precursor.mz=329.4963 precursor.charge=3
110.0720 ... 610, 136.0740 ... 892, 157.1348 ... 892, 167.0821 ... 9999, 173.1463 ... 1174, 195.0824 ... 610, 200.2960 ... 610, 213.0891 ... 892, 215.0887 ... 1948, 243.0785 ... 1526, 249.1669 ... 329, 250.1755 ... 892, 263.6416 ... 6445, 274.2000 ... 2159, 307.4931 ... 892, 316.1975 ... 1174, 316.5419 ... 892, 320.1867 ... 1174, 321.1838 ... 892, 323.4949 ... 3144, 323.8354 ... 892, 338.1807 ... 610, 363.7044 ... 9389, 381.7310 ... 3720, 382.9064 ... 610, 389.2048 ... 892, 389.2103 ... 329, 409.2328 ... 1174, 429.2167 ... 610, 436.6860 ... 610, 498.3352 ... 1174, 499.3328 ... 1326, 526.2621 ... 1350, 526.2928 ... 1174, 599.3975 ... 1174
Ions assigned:
389.2103 → y_3
526.2621 → y_4
263.6416 → y_4++
320.1867 → y_5++
363.7044 → y_6++
429.2167 → y_7++
243.0785 → b_2-H2O
323.4949 → parent-H2O+++
338.1807 → int. SLH
110.0720 → imm(H)
323.8354 → parent-H2O+++ 13C
Best candidate: EMSLHDVR
Chance of being right: 99%
Modifications: none; Formula: C40H67N13O14S; Calculated mass: 985.4651 Da; Intensity explained: 42%; Cleavages seen: 5 of 7; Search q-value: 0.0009; Order taken from the database: D6-R8

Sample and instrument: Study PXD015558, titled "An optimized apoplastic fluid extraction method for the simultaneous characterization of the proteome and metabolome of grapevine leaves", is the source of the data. The sample derives from Vitis vinifera. The enzyme used for digestion was trypsin. Tandem mass spectra were obtained on TripleTOF 6600.